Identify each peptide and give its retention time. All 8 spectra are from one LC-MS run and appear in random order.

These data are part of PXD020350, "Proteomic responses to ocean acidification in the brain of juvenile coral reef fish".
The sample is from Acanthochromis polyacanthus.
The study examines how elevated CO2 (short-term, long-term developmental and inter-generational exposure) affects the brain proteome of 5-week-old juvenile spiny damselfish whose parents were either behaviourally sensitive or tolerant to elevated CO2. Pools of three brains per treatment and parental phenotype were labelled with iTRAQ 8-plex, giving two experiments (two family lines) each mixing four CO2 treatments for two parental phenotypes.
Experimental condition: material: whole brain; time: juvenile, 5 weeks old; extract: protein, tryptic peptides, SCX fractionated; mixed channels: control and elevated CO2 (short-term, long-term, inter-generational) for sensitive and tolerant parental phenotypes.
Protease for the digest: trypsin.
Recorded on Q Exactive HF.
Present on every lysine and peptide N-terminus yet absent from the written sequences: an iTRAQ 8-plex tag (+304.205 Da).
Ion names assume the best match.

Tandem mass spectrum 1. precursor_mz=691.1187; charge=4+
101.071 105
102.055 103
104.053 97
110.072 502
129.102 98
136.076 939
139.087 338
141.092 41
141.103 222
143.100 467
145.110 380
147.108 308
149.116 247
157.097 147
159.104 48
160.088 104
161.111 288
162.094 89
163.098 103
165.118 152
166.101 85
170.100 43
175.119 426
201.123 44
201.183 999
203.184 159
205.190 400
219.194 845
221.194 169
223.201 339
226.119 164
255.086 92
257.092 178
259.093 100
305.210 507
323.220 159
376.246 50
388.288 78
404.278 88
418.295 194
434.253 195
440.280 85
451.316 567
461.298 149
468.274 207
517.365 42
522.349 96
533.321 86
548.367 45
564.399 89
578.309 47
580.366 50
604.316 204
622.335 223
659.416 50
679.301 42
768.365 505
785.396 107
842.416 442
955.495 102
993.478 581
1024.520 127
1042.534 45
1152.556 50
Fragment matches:
mz,ion
175.119,y1
226.119,y3++
768.365,y6
993.478,y8
434.253,b1
622.335,b3
785.396,b4
842.416,b5
955.495,b6
1042.534,b7
604.316,b3-H2O
1024.520,b7-H2O
101.071,imm. Q
102.055,imm. E
136.076,imm. Y
305.210,cleaved tag
Top candidate: ETSYGLSFFKPQPGYFER, probability 99%
Elution time: 31.3 minutes

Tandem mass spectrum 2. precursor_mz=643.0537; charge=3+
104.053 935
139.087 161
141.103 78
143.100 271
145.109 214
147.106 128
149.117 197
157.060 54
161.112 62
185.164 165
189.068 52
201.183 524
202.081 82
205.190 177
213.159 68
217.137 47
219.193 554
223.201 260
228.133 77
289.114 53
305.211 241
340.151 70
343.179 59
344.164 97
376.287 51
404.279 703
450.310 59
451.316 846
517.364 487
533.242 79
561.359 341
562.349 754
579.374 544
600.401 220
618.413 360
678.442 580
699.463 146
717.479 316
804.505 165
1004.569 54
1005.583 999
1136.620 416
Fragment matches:
mz,ion
451.316,y1
579.374,y2
678.442,y3
404.279,b1
517.364,b2
618.413,b3
717.479,b4
804.505,b5
1005.583,b8
1136.620,b9
561.359,y2-H2O
562.349,y2-NH3
600.401,b3-H2O
699.463,b4-H2O
376.287,a1
185.164,int(LV-CO)
189.068,int(GM)
202.081,int(SGG)
213.159,int(LV)
228.133,int(VQ)
289.114,int(SSGG)
104.053,imm. M
305.211,cleaved tag
Top candidate: VITVSSGGMLVQK, probability 99%
Elution time: 27.4 minutes

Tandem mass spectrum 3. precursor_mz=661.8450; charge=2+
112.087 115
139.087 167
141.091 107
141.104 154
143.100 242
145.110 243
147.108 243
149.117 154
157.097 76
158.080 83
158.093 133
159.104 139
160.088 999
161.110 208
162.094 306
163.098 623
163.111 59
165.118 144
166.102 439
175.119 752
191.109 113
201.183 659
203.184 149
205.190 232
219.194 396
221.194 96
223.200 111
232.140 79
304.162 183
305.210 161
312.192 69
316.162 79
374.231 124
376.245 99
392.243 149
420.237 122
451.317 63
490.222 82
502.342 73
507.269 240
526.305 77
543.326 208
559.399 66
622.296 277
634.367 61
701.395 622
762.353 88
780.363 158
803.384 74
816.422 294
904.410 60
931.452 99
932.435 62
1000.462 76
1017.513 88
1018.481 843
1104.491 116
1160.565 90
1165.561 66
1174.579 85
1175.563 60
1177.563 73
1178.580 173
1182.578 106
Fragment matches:
mz,ion
175.119,y1
232.140,y2
543.326,y5
701.395,y7
816.422,y8
931.452,y9
392.243,b1
507.269,b2
622.296,b3
780.363,b5
158.093,y1-NH3
316.162,y3-NH3
526.305,y5-NH3
762.353,b5-H2O
312.192,int(TPL)
112.087,imm. R-NH3
305.210,cleaved tag
Top candidate: SDDGTPLTGR, probability 99%
Elution time: 12.6 minutes

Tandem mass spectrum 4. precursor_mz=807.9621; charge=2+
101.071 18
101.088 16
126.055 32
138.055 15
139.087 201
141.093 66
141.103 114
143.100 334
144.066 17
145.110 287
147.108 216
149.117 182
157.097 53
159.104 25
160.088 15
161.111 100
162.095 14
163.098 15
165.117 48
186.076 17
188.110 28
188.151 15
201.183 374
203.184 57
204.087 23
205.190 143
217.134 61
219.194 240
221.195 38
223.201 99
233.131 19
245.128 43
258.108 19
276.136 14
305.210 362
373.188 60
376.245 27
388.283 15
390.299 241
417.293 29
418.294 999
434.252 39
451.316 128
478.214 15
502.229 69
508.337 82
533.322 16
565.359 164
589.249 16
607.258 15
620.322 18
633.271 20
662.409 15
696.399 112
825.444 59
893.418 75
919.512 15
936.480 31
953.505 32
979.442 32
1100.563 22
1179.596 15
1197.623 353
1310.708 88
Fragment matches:
mz,ion
451.316,y1
508.337,y2
565.359,y3
696.399,y4
825.444,y5
953.505,y6
1100.563,y7
1197.623,y8
418.294,b1
662.409,b3
919.512,b5
936.480,y6-NH3
1179.596,y8-H2O
390.299,a1
373.188,int(PFQ)
502.229,int(PFQE)
633.271,int(PFQEM)
101.071,imm. Q
305.210,cleaved tag
Top candidate: IPFQEMGGK, probability 99%
Elution time: 24.9 minutes

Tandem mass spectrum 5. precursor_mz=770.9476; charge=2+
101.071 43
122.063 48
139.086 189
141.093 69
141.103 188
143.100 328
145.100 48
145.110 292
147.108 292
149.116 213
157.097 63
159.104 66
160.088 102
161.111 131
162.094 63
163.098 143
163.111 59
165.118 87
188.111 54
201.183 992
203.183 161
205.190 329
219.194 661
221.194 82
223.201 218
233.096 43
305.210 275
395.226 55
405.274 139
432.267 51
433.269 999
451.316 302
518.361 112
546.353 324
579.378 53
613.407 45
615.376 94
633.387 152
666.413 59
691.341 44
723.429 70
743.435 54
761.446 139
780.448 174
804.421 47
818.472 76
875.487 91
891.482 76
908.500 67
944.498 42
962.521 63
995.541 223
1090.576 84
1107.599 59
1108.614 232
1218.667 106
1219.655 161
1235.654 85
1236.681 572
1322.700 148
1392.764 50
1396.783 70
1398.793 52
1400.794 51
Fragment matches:
mz,ion
451.316,y1
579.378,y2
666.413,y3
723.429,y4
780.448,y5
908.500,y6
995.541,y7
1108.614,y8
433.269,b1
546.353,b2
633.387,b3
761.446,b4
818.472,b5
875.487,b6
962.521,b7
1090.576,b8
891.482,y6-NH3
615.376,b3-H2O
743.435,b4-H2O
944.498,b7-H2O
405.274,a1
518.361,a2
101.071,imm. Q
305.210,cleaved tag
Top candidate: QLSQGGSQK, probability 99%
Elution time: 9.9 minutes

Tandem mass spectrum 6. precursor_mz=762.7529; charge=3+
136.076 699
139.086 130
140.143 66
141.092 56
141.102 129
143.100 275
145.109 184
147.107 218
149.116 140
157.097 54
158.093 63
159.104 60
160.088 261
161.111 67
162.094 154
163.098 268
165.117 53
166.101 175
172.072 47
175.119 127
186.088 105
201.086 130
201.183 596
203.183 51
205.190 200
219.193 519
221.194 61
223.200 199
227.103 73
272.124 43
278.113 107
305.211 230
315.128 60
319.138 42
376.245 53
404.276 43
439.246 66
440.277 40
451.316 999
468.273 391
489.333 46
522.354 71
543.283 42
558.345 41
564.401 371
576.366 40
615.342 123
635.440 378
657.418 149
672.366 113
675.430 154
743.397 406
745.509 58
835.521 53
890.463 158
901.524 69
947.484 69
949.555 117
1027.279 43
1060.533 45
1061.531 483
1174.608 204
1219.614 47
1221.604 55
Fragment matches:
mz,ion
451.316,y1
564.401,y2
635.440,y3
835.521,y5
949.555,y6
468.273,b1
615.342,b2
672.366,b3
743.397,b4
890.463,b5
947.484,b6
1061.531,b7
1174.608,b8
440.277,a1
158.093,int(NA-CO)
172.072,int(GN)
186.088,int(NA)
201.086,int(AE)
272.124,int(AEA)
278.113,int(YN)
315.128,int(NAE)
319.138,int(FGN)
136.076,imm. Y
305.211,cleaved tag
Top candidate: YFGAFGNLYNAEAIK, probability 99%
Elution time: 45.8 minutes

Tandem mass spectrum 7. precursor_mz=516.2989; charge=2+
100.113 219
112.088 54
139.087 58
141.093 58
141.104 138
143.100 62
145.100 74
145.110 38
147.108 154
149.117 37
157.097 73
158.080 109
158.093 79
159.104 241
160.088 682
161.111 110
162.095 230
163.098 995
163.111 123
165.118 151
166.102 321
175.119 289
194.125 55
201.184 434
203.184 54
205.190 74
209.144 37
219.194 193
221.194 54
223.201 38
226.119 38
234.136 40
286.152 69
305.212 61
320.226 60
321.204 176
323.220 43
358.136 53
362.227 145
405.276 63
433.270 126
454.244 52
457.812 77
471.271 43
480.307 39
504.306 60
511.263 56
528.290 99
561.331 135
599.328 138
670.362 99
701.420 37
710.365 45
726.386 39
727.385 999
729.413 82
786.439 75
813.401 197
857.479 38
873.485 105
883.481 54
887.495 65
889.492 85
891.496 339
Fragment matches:
mz,ion
175.119,y1
471.271,y5
528.290,y6
599.328,y7
670.362,y8
362.227,b1
433.270,b2
504.306,b3
561.331,b4
729.413,b6
786.439,b7
857.479,b8
158.093,y1-NH3
286.152,y3-NH3
454.244,y5-NH3
511.263,y6-NH3
405.276,a2
701.420,a6
112.088,imm. R-NH3
305.212,cleaved tag
Top candidate: GAAGPAGAR, probability 99%
Elution time: 5.7 minutes

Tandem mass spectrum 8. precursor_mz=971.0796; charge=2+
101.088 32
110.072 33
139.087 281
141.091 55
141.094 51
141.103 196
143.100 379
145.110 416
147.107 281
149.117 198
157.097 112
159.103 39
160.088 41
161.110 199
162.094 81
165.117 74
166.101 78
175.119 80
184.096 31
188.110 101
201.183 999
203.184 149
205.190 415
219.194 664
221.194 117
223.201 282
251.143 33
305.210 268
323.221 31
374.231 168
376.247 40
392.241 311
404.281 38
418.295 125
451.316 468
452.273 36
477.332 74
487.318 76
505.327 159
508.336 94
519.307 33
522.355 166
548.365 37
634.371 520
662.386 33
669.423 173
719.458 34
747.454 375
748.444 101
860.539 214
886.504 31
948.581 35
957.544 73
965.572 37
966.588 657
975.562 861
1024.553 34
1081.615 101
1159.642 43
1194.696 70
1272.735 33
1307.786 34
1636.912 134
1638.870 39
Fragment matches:
mz,ion
451.316,y1
522.355,y2
669.423,y3
966.588,y6
1081.615,y7
1194.696,y8
1307.786,y9
392.241,b1
505.327,b2
634.371,b3
747.454,b4
860.539,b5
975.562,b6
1159.642,b8
1272.735,b9
948.581,y6-H2O
487.318,b2-H2O
957.544,b6-H2O
477.332,a2
719.458,a4
305.210,cleaved tag
Top candidate: SLELLDPSLFAK, probability 99%
Elution time: 37.4 minutes